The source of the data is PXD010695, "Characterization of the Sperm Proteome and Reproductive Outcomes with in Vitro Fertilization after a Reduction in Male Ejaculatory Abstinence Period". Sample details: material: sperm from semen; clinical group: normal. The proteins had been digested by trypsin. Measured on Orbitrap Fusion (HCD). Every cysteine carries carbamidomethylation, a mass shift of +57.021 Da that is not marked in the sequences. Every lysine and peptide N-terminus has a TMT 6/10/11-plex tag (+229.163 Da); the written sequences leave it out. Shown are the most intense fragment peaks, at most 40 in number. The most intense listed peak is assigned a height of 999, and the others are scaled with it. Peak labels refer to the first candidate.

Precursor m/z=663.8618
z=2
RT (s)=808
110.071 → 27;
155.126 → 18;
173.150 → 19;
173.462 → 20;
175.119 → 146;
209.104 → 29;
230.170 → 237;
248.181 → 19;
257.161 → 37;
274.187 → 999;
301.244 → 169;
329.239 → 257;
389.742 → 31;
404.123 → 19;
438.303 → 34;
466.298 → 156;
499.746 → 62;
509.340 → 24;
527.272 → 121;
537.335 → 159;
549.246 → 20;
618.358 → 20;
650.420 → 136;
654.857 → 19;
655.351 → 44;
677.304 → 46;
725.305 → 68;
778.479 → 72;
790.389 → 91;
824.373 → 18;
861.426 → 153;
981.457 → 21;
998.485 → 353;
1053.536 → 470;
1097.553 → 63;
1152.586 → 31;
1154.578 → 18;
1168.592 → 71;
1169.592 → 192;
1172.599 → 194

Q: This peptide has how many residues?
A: Number of residues: 9.

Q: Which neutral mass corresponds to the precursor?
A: Using (m/z − 1.00728) × 2, the mass is 1325.709 Da.

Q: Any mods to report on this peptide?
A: No modification to report.

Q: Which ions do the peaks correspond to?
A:
175.119  y1
274.187  y2
549.246  y4
677.304  y5
790.389  y6
861.426  y7
998.485  y8
499.746  y8^2
329.239  b1
466.298  b2
537.335  b3
650.420  b4
778.479  b5
389.742  b5^2
1053.536  b7
527.272  b7^2
257.161  y2-NH3
981.457  y8-NH3
301.244  a1
438.303  a2
509.340  a3
654.857  parent-H2O^2
655.351  parent-NH3^2
209.104  int(HA)
404.123  int(QCD)
110.071  immonium H
230.170  tag ion

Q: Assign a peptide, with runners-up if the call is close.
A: VHAIQCDVR, secure

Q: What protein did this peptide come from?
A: 2,4-dienoyl-CoA reductase [(3E)-enoyl-CoA-producing], mitochondrial (DECR1, Q16698), residues 111 to 119.

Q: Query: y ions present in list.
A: y1, y2, y4, y5, y6, y7 and y8.

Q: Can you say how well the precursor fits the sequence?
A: Using the theoretical m/z of 663.8611, one obtains an error of +1.0 ppm.